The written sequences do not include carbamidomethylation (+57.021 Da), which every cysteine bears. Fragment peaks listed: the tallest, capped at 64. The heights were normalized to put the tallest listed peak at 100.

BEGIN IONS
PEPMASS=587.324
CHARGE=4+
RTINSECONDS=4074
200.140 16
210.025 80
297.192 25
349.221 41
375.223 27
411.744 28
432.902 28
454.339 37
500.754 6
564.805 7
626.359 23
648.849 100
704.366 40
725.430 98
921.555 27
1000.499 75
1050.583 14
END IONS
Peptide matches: {"AALVRDVPVEPAKPAQDAKQDK": "90%"}
Modified residues: none; Formula: C102H172N30O33; Calculated mass: 2345.2703 Da; Backbone bonds with an ion: 8 of 21; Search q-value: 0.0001
Annotated peaks: 200.140 = internal AK, 297.192 = internal PAK, 411.744 = b8^2, 432.902 = y12^3, 500.754 = y9^2, 564.805 = y10^2, 626.359 = b6, 648.849 = y12^2, 704.366 = y6, 725.430 = b7, 921.555 = b9, 1000.499 = y9, 1050.583 = b10

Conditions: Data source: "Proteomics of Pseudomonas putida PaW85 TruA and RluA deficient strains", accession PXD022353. Sample from Pseudomonas putida KT2440. Experimental condition: strain: PaW85 (KT2440 isogenic); material: whole cells; genotype: truA deletion; medium: M9 glucose + casamino acids; time: mid-log phase. Enzymatic digestion was performed using trypsin. Which instrument? LTQ Orbitrap XL.